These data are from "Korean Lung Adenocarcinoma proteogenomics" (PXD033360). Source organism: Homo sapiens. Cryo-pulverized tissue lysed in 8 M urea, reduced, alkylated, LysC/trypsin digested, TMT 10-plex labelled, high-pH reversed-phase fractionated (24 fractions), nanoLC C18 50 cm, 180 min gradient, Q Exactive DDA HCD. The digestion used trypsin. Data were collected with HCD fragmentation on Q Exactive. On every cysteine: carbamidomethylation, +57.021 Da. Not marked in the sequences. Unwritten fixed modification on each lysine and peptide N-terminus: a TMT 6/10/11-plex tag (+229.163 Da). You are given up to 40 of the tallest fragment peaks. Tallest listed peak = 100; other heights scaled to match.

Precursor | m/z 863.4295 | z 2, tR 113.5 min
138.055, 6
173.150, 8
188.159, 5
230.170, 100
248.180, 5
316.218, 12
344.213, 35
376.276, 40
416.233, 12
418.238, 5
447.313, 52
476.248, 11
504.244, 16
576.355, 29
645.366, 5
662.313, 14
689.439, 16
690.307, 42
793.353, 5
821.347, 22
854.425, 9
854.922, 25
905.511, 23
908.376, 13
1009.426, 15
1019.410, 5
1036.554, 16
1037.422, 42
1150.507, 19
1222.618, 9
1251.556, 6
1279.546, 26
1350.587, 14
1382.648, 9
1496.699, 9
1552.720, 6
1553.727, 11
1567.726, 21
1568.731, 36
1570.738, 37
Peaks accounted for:
m/z 376.276: y1
m/z 447.313: y2
m/z 576.355: y3
m/z 689.439: y4
m/z 905.511: y6
m/z 1036.554: y7
m/z 1222.618: y9
m/z 1382.648: y10
m/z 344.213: b1
m/z 504.244: b2
m/z 690.307: b4
m/z 821.347: b5
m/z 908.376: b6
m/z 1037.422: b7
m/z 1150.507: b8
m/z 1279.546: b9
m/z 1350.587: b10
m/z 1019.410: b7-H2O
m/z 316.218: a1
m/z 476.248: a2
m/z 662.313: a4
m/z 793.353: a5
m/z 1009.426: a7
m/z 1251.556: a9
m/z 854.425: p-H2O²⁺
m/z 854.922: p-NH3²⁺
m/z 230.170: tag ion
Likeliest peptide: NCGEMSEIEAK, 0.99
Mods: only the fixed ones; Chemical formula: C65[13C]8H122N16[15N]2O25S2; Theoretical neutral mass: 1724.8479 Da; Precursor error: -2.0 ppm; Backbone bonds with an ion: 9 of 10; Protein's organism: Homo sapiens; Order taken from the database: G3-E4